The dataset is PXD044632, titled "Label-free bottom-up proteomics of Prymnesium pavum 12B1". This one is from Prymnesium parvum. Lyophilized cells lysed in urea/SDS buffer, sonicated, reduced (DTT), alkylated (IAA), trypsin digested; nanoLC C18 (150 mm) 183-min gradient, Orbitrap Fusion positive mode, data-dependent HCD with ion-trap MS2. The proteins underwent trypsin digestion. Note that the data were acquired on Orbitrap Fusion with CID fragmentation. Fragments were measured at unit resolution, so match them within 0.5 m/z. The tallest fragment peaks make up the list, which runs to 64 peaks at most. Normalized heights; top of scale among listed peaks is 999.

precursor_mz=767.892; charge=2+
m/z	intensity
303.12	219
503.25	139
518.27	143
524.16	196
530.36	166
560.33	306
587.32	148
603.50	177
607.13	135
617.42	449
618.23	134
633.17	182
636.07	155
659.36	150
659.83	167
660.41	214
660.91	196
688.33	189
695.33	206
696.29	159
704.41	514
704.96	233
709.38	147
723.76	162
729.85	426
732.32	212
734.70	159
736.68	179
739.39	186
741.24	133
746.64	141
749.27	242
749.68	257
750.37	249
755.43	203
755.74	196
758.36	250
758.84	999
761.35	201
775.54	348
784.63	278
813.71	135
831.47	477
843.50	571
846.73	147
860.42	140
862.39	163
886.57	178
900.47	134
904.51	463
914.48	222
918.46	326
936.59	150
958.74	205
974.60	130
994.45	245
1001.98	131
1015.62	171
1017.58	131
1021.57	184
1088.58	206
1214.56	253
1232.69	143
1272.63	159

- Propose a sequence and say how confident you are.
  AIFDALEASGGTVGAR (prob. 99%)

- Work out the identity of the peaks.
  y3 303.12, y5 503.25, y6 560.33, y7 617.42, y8 704.41, y9 775.54, y10 904.51, y11 1017.58, y12 1088.58, b5 518.27, b8 831.47, b9 918.46, b13 1232.69, b9-H2O 900.47, b13-H2O 1214.56, precursor-H2O++ 758.84, y7 13C 618.23

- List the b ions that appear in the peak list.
  b5, b8, b9 and b13.

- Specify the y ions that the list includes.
  y3, y5, y6, y7, y8, y9, y10, y11 and y12.

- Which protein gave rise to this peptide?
  Inosine/uridine-preferring nucleoside hydrolase domain-containing protein (AB1Y20_003615, A0AB34J855), residues 676 to 691.